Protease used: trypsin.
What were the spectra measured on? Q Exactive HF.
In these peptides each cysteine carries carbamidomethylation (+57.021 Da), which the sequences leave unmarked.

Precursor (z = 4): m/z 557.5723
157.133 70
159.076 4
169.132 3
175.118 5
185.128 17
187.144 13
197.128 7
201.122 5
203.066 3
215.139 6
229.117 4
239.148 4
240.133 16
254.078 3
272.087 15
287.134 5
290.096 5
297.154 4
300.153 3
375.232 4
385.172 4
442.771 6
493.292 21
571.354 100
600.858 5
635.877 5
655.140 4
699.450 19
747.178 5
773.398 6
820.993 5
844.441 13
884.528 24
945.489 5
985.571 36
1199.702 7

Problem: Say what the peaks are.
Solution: 175.118 [y1 +R] | 375.232 [y3 +VT] | 571.354 [y5 +PV] | 699.450 [y6 +K] | 884.528 [y8 +GQ] | 442.771 [y8^2] | 985.571 [y9 +T] | 493.292 [y9^2] | 1199.702 [y11 +TI] | 635.877 [y12^2 +A] | 820.993 [y15^2 +KEI] | 185.128 [b2 +AL] | 300.153 [b3 +D] | 844.441 [b8] | 157.133 [a2] | 159.076 [internal TG] | 169.132 [internal PV-28] | 187.144 [internal TI-28] | 197.128 [internal PV] | 201.122 [internal SI] | 203.066 [internal DS] | 215.139 [internal TI] | 229.117 [internal LD] | 272.087 [internal DSS-18] | 287.134 [internal TGQ] | 290.096 [internal DSS]

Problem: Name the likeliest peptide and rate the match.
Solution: ALDSSIKEIATITGQKPVVTR
P(correct): 0.99

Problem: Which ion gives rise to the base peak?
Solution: That's y5 at m/z 571.354, in other words the last 5 residues (PVVTR), charge 1+.

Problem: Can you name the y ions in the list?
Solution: y1, y3, y5, y6, y8, y9, y11, y12 and y15.

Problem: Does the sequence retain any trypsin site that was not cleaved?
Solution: Missed cleavages: 1; C-terminal to K7.